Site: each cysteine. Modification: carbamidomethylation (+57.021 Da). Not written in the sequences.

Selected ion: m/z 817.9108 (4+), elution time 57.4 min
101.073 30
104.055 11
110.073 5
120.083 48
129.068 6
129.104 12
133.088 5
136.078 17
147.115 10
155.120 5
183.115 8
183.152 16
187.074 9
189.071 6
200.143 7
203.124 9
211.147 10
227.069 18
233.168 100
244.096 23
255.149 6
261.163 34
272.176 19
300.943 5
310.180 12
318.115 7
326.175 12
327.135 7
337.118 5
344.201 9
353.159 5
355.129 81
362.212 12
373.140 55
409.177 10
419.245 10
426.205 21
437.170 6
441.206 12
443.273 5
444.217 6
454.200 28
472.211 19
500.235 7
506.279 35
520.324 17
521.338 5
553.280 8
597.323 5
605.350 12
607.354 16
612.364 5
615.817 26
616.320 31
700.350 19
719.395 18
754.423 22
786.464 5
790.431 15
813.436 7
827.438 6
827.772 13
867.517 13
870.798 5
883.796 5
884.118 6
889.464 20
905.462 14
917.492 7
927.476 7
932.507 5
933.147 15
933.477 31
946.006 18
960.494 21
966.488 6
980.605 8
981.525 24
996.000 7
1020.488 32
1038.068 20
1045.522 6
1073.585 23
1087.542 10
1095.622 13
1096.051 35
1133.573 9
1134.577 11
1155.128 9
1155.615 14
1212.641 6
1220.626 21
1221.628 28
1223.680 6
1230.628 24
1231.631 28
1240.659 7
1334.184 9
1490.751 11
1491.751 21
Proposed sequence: EDQVMGEGNYALAGHNMIDKDLLFSPLYK
Posterior probability: 0.99
Mods: none
Calculated monoisotopic mass: 3267.5580 Da
Precursor error: +17.1 ppm
Intensity explained: 42%
Bonds covered: 18 of 28
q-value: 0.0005
Protein match: Class A sortase (CKN69_08945, A0A2R7ZVL6)
Residues: 125-153
Identified fragments:
147.12 → y1+
310.18 → y2+
520.32 → y4+
607.35 → y5+
754.42 → y6+
867.52 → y7+
1095.62 → y9+
612.36 → y10++
917.49 → y15++
946.01 → y16++
981.53 → y17++
1038.07 → y18++
1073.59 → y19++
1155.13 → y20++
1240.66 → y22++
827.44 → y22+++
889.46 → y24+++
933.15 → y25+++
373.14 → b3+
472.21 → b4+
129.10 → y1-H2O+
227.07 → b2-H2O+
355.13 → b3-H2O+
454.20 → b4-H2O+
444.22 → a4+
244.10 → internal-GEG
318.12 → internal-MGE
101.07 → imm. Q
104.06 → imm. M
110.07 → imm. H
120.08 → imm. F
136.08 → imm. Y
827.77 → y22+++ iso1
933.48 → y25+++ iso1

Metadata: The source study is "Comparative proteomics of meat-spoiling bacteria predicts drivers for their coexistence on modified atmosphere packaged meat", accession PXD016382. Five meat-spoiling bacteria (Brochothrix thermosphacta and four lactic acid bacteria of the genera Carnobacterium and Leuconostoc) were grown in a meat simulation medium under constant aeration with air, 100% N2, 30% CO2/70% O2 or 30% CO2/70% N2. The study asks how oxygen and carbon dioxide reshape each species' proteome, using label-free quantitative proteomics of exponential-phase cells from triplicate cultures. Sample details: material: bacterial cells; medium: meat simulation medium; time: exponential growth phase. Enzyme: trypsin. Note that the data were acquired on Q Exactive HF-X with HCD fragmentation.